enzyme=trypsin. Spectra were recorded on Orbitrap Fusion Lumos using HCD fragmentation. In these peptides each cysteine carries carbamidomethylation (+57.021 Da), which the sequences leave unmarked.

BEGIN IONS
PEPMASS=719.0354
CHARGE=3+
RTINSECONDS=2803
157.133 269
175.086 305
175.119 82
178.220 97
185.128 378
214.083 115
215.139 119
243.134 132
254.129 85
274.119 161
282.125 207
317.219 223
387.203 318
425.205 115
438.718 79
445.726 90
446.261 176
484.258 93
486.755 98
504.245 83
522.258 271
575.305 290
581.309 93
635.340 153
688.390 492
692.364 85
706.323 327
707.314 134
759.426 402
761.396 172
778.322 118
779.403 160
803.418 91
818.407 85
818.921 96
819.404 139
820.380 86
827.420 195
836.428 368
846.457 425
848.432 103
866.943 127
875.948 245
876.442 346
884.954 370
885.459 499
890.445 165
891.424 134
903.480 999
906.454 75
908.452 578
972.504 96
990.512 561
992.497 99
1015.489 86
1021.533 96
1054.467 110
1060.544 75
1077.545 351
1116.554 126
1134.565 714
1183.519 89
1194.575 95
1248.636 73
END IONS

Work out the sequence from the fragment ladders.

Converting the precursor at m/z 719.0354 (3+) to neutral mass gives 2154.084 Da.

Beginning at water plus a proton (19.018), read the y ions from the C-terminus:
y 317.219: +298.201 = an unassigned stretch
y 446.261: +129.042 = E
y 575.305: +129.044 = E
y 688.390: +113.085 = L/I
y 759.426: +71.036 = A
y 846.457: +87.031 = S
y 903.480: +57.023 = G
y 990.512: +87.032 = S
y 1077.545: +87.033 = S
y 1134.565: +57.020 = G
Step from the last y ion to MH+: 1020.53 = an unassigned stretch

We read the b series from the N-terminus, starting from a proton (1.007):
b2 185.128: +184.121 = a gap that may be A + L/I (this step gives no order)
b 387.203: +202.075 = a gap that may be A + M, or D + S (this step gives no order)
b 484.258: +97.055 = P
b 581.309: +97.051 = P
b 779.403: +198.094 = a gap that may be P + T (this step gives no order)
b 908.452: +129.049 = E
b 1021.533: +113.081 = L/I

That gives <gap 184.121><gap 202.075>PP<gap 198.094>ELGSSGSALEE<gap 298.201>; these steps do not settle the rest. I and L are not distinguished.

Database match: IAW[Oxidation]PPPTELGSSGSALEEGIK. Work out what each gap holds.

184.121: IA, 184.121 by calculation
202.075: W[Oxidation], 202.074 by calculation
198.094: PT, 198.100 by calculation
298.201: GIK, 298.200 by calculation
The peptide's calculated mass is 2154.084 Da.

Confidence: good
Interpreted peaks: [(903.480, "y9"), (1134.565, "y12"), (908.452, "b8"), (990.512, "y10"), (885.459, "y18++ M+1"), (688.390, "y6"), (846.457, "y8"), (759.426, "y7"), (185.128, "b2"), (884.954, "y18++"), (836.428, "y17++"), (1077.545, "y11"), (876.442, "y18-NH3++"), (387.203, "b3"), (575.305, "y5"), (522.258, "int PPPTE"), (157.133, "a2"), (875.948, "y18-H2O++"), (317.219, "y3"), (827.420, "y17-H2O++"), (446.261, "y4"), (761.396, "b7-H2O"), (890.445, "b8-H2O"), (274.119, "int AW[Oxidation]"), (779.403, "b7"), (635.340, "int PPPTEL"), (243.134, "int EL"), (1116.554, "y12-H2O"), (215.139, "int EL-CO"), (425.205, "int PPTE"), (486.755, "y10-H2O++"), (1021.533, "b9"), (972.504, "y10-H2O"), (484.258, "b4"), (581.309, "b5"), (1060.544, "b10-H2O")]